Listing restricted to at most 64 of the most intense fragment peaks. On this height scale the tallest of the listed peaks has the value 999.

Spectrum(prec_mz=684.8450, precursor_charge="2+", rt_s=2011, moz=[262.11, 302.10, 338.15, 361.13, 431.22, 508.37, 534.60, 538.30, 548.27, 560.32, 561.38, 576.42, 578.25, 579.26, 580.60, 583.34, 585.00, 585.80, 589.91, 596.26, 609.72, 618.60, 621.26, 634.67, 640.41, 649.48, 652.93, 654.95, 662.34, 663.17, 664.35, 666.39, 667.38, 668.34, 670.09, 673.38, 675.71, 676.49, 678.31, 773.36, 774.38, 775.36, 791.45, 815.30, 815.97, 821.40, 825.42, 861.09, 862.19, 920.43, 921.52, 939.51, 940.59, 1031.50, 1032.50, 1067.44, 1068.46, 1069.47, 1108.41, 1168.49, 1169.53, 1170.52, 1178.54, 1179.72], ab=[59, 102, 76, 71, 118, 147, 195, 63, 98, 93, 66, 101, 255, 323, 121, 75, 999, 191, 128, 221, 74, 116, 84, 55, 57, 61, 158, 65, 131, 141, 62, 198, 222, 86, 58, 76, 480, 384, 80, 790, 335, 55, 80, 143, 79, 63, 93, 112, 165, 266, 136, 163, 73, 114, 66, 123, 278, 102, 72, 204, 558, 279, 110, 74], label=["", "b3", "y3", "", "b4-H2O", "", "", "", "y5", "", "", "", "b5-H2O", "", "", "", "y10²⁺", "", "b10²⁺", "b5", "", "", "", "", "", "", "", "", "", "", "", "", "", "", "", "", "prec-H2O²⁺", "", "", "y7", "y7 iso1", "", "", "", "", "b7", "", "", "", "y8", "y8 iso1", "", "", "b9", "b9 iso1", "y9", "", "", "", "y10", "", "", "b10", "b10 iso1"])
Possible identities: {"TVTFM[+15.9949]PKPLFGD": "secure"}
Chemical formula: C64H97N13O18S
Precursor mass error: -3.0 ppm
Bond coverage: 7 of 11
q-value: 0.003
Observed mass: 1367.675 Da
Peptide ends: one end was not made by the enzyme

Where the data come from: The material is from Mycobacterium tuberculosis variant bovis BCG. Vesicle proteins (10 µg) separated by 12% SDS-PAGE, Coomassie stained, 4 gel pieces per lane excised, reduced, alkylated, trypsin in-gel digested; nanoLC-MS/MS on Orbitrap Velos Pro with Advance UHPLC. Sample details: strain: BCG; material: membrane vesicles; extract: SDS-PAGE in-gel tryptic digest. Protease used: trypsin. These spectra were measured on LTQ Orbitrap Velos Pro. Fragments were measured at unit resolution, so match them within 0.5 m/z.